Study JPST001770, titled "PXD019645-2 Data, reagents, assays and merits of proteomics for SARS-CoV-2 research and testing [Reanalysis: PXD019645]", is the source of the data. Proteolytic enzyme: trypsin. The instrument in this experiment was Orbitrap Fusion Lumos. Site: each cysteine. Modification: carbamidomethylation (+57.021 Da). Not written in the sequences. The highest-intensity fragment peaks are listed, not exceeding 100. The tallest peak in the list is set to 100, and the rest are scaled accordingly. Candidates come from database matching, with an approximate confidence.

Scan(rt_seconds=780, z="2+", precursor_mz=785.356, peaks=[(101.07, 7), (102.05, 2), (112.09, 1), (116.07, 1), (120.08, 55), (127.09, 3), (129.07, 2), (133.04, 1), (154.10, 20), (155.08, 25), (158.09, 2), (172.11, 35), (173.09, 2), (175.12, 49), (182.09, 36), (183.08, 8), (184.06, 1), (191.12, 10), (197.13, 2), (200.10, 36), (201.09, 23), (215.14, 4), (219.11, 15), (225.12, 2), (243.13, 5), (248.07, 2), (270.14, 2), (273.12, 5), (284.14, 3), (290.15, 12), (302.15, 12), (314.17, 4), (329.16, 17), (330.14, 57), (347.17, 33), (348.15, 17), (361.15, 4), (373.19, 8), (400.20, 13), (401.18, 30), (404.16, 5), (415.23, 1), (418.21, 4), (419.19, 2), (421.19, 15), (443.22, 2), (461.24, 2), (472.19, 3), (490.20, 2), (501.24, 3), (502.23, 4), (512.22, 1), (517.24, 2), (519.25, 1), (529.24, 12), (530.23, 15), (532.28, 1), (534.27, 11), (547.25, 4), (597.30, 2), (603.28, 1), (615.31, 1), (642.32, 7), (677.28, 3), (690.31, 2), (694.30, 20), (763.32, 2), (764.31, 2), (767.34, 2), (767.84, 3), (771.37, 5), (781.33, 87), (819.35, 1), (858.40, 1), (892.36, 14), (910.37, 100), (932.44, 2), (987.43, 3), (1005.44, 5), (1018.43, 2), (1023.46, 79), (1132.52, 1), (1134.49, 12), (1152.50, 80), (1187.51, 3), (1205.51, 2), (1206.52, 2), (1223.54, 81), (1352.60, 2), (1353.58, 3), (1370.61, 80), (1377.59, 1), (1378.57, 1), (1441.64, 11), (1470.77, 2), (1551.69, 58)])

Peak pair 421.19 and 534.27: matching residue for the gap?
Spacing 113.08 -> leucine or isoleucine (L/I), residue mass 113.08.

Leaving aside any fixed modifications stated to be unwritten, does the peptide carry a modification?
No modification to report.

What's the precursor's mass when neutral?
1568.697 Da, calculated as (m/z − 1.00728) × 2.

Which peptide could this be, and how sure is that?
QAFAELESCLMDR - secure, 99%

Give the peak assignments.
y1 = 175.12, y2 = 290.15, y3 = 421.19, y4 = 534.27, y5 = 694.30, y6 = 781.33, y7 = 910.37, y8 = 1023.46, y9 = 1152.50, y10 = 1223.54, y11 = 1370.61, y12 = 1441.64, b2 = 200.10, b3 = 347.17, b4 = 418.21, b5 = 547.25, y1-NH3 = 158.09, y2-NH3 = 273.12, y3-NH3 = 404.16, y4-NH3 = 517.24, y5-NH3 = 677.28, y6-H2O = 763.32, y6-NH3 = 764.31, y7-H2O = 892.36, y8-H2O = 1005.44, y9-H2O = 1134.49, y11-H2O = 1352.60, y11-NH3 = 1353.58, b2-H2O = 182.09, b2-NH3 = 183.08, b3-H2O = 329.16, b3-NH3 = 330.14, b4-H2O = 400.20, b4-NH3 = 401.18, b5-H2O = 529.24, b5-NH3 = 530.23, b6-H2O = 642.32, b7-H2O = 771.37, b8-H2O = 858.40, b9-H2O = 1018.43, b12-H2O = 1377.59, b12-NH3 = 1378.57, a1 = 101.07, a2 = 172.11, a5 = 519.25, int AE-CO = 173.09, int AF-CO = 191.12, int AE = 201.09, int EL-CO = 215.14, int AF = 219.11, int EL-H2O = 225.12, int EL = 243.13, int SC = 248.07, int AEL = 314.17, int FAE = 348.15, int SCL = 361.15, int AFAE = 419.19, int AELE = 443.22, int FAEL = 461.24, int LESC = 490.20, immonium E = 102.05, immonium R-NH3 = 112.09, immonium F = 120.08, immonium C(cam) = 133.04